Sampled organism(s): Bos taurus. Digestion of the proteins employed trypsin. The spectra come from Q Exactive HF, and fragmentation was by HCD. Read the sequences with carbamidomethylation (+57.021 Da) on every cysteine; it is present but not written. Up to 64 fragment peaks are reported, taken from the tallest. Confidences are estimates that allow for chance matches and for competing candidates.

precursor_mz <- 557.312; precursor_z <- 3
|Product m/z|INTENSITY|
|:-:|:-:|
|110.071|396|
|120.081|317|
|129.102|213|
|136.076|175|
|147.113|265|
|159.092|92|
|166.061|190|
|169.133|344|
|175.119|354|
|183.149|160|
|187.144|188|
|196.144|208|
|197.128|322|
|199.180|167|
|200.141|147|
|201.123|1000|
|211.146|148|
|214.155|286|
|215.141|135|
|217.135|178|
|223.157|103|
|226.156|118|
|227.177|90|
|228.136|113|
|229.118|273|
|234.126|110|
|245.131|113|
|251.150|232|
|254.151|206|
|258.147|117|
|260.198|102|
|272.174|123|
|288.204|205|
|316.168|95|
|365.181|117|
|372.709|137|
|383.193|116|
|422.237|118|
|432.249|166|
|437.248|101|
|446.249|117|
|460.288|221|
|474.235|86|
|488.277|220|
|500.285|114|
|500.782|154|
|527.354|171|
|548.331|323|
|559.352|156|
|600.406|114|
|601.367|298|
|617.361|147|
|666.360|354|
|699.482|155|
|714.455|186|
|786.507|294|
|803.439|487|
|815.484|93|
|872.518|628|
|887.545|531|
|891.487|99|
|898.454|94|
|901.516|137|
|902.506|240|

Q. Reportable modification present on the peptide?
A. No reportable modification.

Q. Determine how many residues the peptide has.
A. 14 residues in total.

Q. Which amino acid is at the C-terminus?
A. It is lysine (K).

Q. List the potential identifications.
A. IHSVLHGFIPFFQK (near certain, 99%)

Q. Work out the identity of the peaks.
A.
* 110.071 = imm(H)
* 666.360 = y5
* 120.081 = imm(F)
* 147.113 = y1
* 251.150 = b2
* 129.102 = y1-H2O
* 372.709 = b7²⁺
* 422.237 = y3
* 258.147 = y2-NH3
* 446.249 = b8²⁺
* 223.157 = a2
* 437.248 = b4
* 891.487 = b8

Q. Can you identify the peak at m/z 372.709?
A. The peak at m/z 372.709 belongs to b7²⁺, i.e. the first 7 residues (IHSVLHG), charge 2+.

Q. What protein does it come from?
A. Transmembrane protein 40 (TMEM40, G3X8F9), residues 211 to 224.

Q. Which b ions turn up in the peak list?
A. b2, b4, b7 and b8.